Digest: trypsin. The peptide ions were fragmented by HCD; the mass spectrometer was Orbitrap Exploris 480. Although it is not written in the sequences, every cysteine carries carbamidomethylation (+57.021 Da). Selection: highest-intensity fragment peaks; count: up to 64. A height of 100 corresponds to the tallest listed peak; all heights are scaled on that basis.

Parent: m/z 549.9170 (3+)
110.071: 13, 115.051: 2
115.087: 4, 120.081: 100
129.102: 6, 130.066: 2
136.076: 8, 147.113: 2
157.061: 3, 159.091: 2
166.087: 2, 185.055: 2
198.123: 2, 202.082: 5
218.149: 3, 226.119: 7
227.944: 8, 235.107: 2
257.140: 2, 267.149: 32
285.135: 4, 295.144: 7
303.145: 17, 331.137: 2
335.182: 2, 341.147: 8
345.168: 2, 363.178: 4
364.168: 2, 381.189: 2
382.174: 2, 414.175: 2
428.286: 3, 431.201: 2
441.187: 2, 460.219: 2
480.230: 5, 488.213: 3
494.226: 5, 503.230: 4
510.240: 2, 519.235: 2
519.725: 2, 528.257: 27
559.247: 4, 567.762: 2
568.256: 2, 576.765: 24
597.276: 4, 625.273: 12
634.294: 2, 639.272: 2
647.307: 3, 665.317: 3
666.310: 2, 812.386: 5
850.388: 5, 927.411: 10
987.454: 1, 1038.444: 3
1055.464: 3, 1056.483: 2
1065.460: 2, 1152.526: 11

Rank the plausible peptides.
  FFSNPQDFHPQHF (high, 99%)

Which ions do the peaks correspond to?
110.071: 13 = immonium H, 115.051: 2 = ?
115.087: 4 = ?, 120.081: 100 = immonium F
129.102: 6 = ?, 130.066: 2 = ?
136.076: 8 = ?, 147.113: 2 = ?
157.061: 3 = ?, 159.091: 2 = ?
166.087: 2 = y1, 185.055: 2 = ?
198.123: 2 = internal PQ-CO, 202.082: 5 = internal SN
218.149: 3 = ?, 226.119: 7 = internal PQ
227.944: 8 = ?, 235.107: 2 = internal FS
257.140: 2 = ?, 267.149: 32 = a2
285.135: 4 = y2-H2O, 295.144: 7 = b2
303.145: 17 = y2, 331.137: 2 = ?
335.182: 2 = ?, 341.147: 8 = internal PQD
345.168: 2 = ?, 363.178: 4 = internal HPQ
364.168: 2 = b3-H2O, 381.189: 2 = ?
382.174: 2 = b3, 414.175: 2 = y3-NH3
428.286: 3 = ?, 431.201: 2 = y3
441.187: 2 = ?, 460.219: 2 = ?
480.230: 5 = ?, 488.213: 3 = internal PQDF
494.226: 5 = ?, 503.230: 4 = ?
510.240: 2 = ?, 519.235: 2 = y8-H2O++
519.725: 2 = y8-NH3++, 528.257: 27 = y4
559.247: 4 = ?, 567.762: 2 = y9-H2O++
568.256: 2 = y9-NH3++, 576.765: 24 = y9++
597.276: 4 = ?, 625.273: 12 = y10-NH3++
634.294: 2 = ?, 639.272: 2 = ?
647.307: 3 = ?, 665.317: 3 = y5
666.310: 2 = ?, 812.386: 5 = y6
850.388: 5 = ?, 927.411: 10 = y7
987.454: 1 = ?, 1038.444: 3 = y8-NH3
1055.464: 3 = y8, 1056.483: 2 = ?
1065.460: 2 = ?, 1152.526: 11 = y9

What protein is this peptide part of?
Cytochrome P450 (GW7_03552, G5C9W2, Heterocephalus glaber), residues 412 to 424 (shared; other genes: 3).

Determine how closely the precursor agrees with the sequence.
Calculation gives m/z 549.9162, hence an error of +1.5 ppm.

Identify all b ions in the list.
b2 and b3.